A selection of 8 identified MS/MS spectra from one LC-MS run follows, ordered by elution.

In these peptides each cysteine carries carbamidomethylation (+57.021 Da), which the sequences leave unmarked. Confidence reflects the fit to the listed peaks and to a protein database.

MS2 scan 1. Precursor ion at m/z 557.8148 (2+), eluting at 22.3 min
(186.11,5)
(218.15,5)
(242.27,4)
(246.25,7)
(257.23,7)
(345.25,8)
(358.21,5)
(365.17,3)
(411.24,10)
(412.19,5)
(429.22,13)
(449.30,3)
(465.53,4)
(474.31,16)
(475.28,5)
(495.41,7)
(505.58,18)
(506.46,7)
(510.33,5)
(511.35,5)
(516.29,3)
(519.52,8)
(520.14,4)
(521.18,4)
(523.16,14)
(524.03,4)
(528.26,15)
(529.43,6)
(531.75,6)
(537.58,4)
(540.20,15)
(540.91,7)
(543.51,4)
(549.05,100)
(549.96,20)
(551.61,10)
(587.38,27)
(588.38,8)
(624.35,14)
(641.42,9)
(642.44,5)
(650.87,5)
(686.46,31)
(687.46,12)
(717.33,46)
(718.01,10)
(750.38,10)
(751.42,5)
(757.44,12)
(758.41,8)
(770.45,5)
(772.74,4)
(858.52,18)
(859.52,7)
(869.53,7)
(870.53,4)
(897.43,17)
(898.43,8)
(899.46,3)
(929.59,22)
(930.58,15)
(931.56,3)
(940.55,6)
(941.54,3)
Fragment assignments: 549.05 -> parent-H2O^2; 686.46 -> y6; 587.38 -> y5; 929.59 -> y9; 858.52 -> y8; 474.31 -> y4; 528.26 -> b6; 930.58 -> y9 isotope; 624.35 -> b7-NH3; 429.22 -> b5; 757.44 -> y7; 687.46 -> y6 isotope; 411.24 -> b5-H2O; 641.42 -> b7; 345.25 -> y3; 588.38 -> y5 isotope; 246.25 -> y2; 859.52 -> y8 isotope; 869.53 -> b9; 257.23 -> b3; 940.55 -> b10; 186.11 -> b2; 475.28 -> y4 isotope; 358.21 -> b4; 510.33 -> b6-H2O; 770.45 -> b8; 642.44 -> b7 isotope; 870.53 -> b9 isotope; 941.54 -> b10 isotope
Proposed peptide: GQATAVIEVAR [0.99]
Chemical formula: C47H83N15O16 | Calculated monoisotopic mass: 1113.6142 Da | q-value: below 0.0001

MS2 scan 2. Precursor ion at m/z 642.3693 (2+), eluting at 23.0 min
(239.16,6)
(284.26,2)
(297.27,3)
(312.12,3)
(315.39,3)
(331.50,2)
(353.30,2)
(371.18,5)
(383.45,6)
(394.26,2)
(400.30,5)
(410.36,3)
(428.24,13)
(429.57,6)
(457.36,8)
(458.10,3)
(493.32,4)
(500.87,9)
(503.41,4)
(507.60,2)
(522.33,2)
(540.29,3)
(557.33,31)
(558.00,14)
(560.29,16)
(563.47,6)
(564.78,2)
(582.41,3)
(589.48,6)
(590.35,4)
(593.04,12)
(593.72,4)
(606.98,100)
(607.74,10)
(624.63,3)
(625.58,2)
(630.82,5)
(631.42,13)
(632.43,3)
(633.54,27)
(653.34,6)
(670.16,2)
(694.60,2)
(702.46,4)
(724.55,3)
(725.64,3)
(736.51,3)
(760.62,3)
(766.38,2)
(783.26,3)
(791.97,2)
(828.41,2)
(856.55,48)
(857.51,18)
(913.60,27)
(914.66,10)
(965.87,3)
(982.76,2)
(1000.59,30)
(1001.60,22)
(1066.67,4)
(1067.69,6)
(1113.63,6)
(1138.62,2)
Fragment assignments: 856.55 -> y10; 557.33 -> y13^2; 1000.59 -> y12; 913.60 -> y11; 633.54 -> parent-H2O^2; 1001.60 -> y12 isotope; 857.51 -> y10 isotope; 560.29 -> y6; 631.42 -> y7; 428.24 -> b5; 593.04 -> y14^2; 914.66 -> y11 isotope; 500.87 -> y12^2; 457.36 -> y11^2; 1113.63 -> y13; 653.34 -> b8; 371.18 -> b4; 400.30 -> a5; 1066.67 -> b13; 503.41 -> y5; 702.46 -> y8; 582.41 -> b7; 724.55 -> b9; 632.43 -> y7 isotope; 410.36 -> b5-H2O; 284.26 -> b3; 353.30 -> b4-H2O
Proposed peptide: VAISGPGAAGTAIAK [0.99]
Chemical formula: C56H98N16O18 | Calculated monoisotopic mass: 1282.7245 Da | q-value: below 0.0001

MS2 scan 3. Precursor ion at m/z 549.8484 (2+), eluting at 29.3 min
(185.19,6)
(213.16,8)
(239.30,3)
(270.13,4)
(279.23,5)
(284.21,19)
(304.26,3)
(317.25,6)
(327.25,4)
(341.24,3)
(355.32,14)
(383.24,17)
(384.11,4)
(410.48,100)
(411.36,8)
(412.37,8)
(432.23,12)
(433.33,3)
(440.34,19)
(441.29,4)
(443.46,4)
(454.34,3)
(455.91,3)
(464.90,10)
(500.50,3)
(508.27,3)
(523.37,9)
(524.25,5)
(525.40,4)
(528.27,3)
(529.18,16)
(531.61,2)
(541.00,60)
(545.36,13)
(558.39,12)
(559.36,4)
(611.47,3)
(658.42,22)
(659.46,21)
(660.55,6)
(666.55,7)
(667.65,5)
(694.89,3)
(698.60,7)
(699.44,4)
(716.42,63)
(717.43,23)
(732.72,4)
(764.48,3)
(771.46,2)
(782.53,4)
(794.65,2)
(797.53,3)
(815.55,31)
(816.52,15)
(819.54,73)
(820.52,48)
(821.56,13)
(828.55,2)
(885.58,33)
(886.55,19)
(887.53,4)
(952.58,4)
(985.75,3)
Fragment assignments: 716.42 -> y8; 541.00 -> parent-H2O^2; 815.55 -> y9; 717.43 -> y8 isotope; 659.46 -> y7; 284.21 -> b3; 440.34 -> b5; 383.24 -> b4; 816.52 -> y9 isotope; 355.32 -> a4; 558.39 -> y6; 464.90 -> y10^2; 523.37 -> b6-H2O; 412.37 -> a5 or y4-H2O; 660.55 -> y7 isotope; 317.25 -> y3; 384.11 -> b4 isotope; 559.36 -> y6 isotope; 441.29 -> b5 isotope; 782.53 -> b9; 952.58 -> b11; 797.53 -> y9-H2O; 764.48 -> b9-H2O; 985.75 -> y11
Proposed peptide: LGIVGTGAIGLK [0.99]
Chemical formula: C50H91N13O14 | Calculated monoisotopic mass: 1097.6808 Da | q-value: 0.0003

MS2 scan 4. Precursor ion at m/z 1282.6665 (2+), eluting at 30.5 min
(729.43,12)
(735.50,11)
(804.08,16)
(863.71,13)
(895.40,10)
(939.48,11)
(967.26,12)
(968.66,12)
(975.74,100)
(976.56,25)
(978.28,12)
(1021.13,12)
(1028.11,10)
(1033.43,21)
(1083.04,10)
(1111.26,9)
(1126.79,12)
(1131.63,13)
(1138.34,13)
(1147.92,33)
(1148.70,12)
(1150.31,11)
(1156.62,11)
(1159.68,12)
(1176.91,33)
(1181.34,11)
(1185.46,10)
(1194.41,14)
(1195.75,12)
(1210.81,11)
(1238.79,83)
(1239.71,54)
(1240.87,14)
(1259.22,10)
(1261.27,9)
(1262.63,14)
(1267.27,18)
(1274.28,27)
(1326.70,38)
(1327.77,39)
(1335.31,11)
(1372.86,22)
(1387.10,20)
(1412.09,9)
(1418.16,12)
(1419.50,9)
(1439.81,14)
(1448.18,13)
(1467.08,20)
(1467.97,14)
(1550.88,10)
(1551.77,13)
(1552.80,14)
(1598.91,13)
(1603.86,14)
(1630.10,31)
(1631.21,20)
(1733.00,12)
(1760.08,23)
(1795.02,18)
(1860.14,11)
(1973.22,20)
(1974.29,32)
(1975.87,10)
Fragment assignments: 975.74 -> y18^2; 1238.79 -> b12; 1239.71 -> b12 isotope; 1327.77 -> y12 isotope; 1326.70 -> y12; 1176.91 -> y22^2; 1630.10 -> b15; 1033.43 -> y19^2; 1467.08 -> b14; 1631.21 -> b15 isotope; 1973.22 -> b18; 1439.81 -> y13; 1467.97 -> b14 isotope; 1860.14 -> b17
Proposed peptide: VLSTVDRPVGTLPMYETLSSAEAK [0.99]
Chemical formula: C112H186N28O38S | Calculated monoisotopic mass: 2563.3204 Da | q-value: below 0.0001 | Organism: Eubacterium limosum

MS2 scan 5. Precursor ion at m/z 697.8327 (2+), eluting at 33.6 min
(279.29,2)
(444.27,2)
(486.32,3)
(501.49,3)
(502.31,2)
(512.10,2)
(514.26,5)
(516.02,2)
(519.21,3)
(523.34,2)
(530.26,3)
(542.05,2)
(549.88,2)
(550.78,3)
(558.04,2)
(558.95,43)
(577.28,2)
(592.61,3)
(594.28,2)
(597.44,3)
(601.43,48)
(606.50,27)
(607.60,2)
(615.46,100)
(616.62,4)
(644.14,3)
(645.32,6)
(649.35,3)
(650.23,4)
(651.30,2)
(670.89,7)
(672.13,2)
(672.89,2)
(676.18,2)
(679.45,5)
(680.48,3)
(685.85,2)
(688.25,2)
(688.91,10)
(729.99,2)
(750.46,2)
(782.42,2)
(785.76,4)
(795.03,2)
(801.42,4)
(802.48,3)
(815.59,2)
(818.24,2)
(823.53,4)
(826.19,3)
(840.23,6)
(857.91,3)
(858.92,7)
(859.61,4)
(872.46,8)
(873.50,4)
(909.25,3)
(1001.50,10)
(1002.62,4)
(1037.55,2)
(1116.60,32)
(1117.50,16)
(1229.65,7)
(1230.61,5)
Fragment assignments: 615.46 -> b10^2; 558.95 -> b9^2; 1116.60 -> b9; 606.50 -> b10-H2O^2; 1117.50 -> b9 isotope; 1001.50 -> b8; 688.91 -> parent-H2O^2; 872.46 -> b7; 1229.65 -> b10; 514.26 -> b4; 1230.61 -> b10 isotope; 801.42 -> b6; 1002.62 -> b8 isotope; 873.50 -> b7 isotope; 486.32 -> a4; 523.34 -> y4; 594.28 -> y5; 279.29 -> y2
Proposed peptide: IREDWTAEDIF [0.99]
Chemical formula: C63H91N15O21 | Calculated monoisotopic mass: 1393.6514 Da | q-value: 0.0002

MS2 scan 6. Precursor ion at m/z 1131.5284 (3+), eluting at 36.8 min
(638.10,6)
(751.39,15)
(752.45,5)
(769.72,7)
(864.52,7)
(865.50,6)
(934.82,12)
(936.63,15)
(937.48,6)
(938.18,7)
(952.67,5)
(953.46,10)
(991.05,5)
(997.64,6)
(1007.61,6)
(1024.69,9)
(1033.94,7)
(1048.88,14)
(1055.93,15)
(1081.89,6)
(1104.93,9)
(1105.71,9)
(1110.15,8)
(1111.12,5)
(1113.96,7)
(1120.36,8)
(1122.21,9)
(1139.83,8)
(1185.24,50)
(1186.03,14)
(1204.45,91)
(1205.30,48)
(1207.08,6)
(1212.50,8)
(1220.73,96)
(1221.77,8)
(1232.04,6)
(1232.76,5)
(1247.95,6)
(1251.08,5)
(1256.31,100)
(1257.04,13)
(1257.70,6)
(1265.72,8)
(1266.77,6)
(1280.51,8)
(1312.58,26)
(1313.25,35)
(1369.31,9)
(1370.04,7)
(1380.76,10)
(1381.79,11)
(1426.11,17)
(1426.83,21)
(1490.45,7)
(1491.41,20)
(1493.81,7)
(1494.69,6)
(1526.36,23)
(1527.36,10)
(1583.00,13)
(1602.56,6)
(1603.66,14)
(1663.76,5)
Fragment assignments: 1256.31 -> y22^2; 1220.73 -> y21^2; 1185.24 -> y20^2; 1312.58 -> y23^2; 1526.36 -> y27^2; 1426.11 -> y25^2; 936.63 -> b9-NH3; 1055.93 -> y28^3; 751.39 -> b7-H2O; 1048.88 -> y18^2; 1583.00 -> y28^2; 934.82 -> y16^2 or b17-H2O^2; 953.46 -> b9; 1024.69 -> b10; 1104.93 -> y19^2; 1369.31 -> y24^2; 864.52 -> b8-H2O; 937.48 -> b9-NH3 isotope; 1007.61 -> b10-NH3; 991.05 -> y17^2
Proposed peptide: EVLAENLLAACLDLECASSNDQTFTHSDLR [0.90]
Chemical formula: C141H226N40O53S2 | Calculated monoisotopic mass: 3391.5660 Da | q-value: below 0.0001 | Organism: Eubacterium limosum

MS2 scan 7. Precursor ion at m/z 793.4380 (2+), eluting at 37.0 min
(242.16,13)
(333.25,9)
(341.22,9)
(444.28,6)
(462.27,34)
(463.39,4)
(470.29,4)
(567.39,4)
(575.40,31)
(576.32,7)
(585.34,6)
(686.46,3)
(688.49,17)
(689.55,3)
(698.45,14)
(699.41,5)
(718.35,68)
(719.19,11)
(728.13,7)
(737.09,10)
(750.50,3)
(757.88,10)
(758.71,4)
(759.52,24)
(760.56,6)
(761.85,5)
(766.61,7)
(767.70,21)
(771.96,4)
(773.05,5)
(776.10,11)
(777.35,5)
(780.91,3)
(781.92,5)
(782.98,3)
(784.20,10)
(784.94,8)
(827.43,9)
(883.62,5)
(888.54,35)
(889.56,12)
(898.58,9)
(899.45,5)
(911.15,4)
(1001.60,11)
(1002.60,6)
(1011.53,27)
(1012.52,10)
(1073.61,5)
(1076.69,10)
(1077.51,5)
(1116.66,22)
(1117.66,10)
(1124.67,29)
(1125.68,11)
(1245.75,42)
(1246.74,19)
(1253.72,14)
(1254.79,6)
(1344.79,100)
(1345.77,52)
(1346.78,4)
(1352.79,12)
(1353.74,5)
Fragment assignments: 1344.79 -> y12; 1345.77 -> y12 isotope; 1245.75 -> y11; 888.54 -> y8; 462.27 -> y4; 575.40 -> y5; 1124.67 -> b10; 1011.53 -> b9; 759.52 -> y7; 1116.66 -> y10; 1246.74 -> y11 isotope; 688.49 -> y6; 1253.72 -> b11; 698.45 -> b6; 242.16 -> b2; 889.56 -> y8 isotope; 1352.79 -> b12; 1001.60 -> y9; 1125.68 -> b10 isotope; 1012.52 -> b9 isotope; 1117.66 -> y10 isotope; 737.09 -> y13^2; 333.25 -> y3; 898.58 -> b8; 827.43 -> b7; 341.22 -> b3; 576.32 -> y5 isotope; 1254.79 -> b11 isotope; 760.56 -> y7 isotope; 1002.60 -> y9 isotope; 444.28 -> y4-H2O; 585.34 -> b5; 1353.74 -> b12 isotope; 699.41 -> b6 isotope; 899.45 -> b8 isotope; 463.39 -> y4 isotope; 567.39 -> b5-H2O; 470.29 -> b4; 689.55 -> y6 isotope
Proposed peptide: IQVEDIEALLEVSK [0.99]
Chemical formula: C70H120N16O25 | Calculated monoisotopic mass: 1584.8611 Da | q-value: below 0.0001

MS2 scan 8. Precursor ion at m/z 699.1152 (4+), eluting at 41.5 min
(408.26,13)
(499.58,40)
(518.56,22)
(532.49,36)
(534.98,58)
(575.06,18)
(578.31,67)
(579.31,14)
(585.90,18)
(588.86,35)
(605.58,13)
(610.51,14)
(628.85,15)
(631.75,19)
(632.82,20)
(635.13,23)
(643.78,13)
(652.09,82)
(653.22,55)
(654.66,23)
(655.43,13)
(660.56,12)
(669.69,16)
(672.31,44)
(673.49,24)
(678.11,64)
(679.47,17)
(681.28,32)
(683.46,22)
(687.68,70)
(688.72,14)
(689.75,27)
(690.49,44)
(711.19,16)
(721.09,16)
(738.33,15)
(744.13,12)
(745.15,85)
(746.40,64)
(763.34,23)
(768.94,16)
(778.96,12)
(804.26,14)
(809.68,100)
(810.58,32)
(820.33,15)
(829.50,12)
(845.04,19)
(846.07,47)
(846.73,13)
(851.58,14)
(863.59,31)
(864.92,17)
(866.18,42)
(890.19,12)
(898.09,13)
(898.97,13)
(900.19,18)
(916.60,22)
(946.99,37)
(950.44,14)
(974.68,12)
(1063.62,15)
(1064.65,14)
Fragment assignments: 809.68 -> y16^2; 745.15 -> y15^2; 652.09 -> y13^2; 687.68 -> y14^2; 746.40 -> b13^2; 534.98 -> y11^2; 866.18 -> y17^2; 499.58 -> y10^2; 532.49 -> b9^2; 588.86 -> b10^2; 863.59 -> b15^2; 1063.62 -> b9; 950.44 -> b8; 898.97 -> b16^2
Proposed peptide: LEVNHELDILEDAFSAGIEALKPGGR [0.90]
Chemical formula: C123H197N33O41 | Calculated monoisotopic mass: 2792.4345 Da | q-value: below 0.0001 | Organism: Eubacterium limosum

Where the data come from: Species sampled: Eubacterium limosum. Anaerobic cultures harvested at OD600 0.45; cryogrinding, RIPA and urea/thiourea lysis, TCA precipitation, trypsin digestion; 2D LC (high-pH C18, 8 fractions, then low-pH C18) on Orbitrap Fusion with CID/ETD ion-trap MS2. Recorded for this sample: strain: ATCC 8486; material: cells; medium: defined medium with 50 mM proline betaine; treatment: growth substrate proline betaine. Peptides were generated by digestion with trypsin. For these measurements the instrument was Orbitrap Fusion. Fragments were measured at unit resolution, so match them within 0.5 m/z.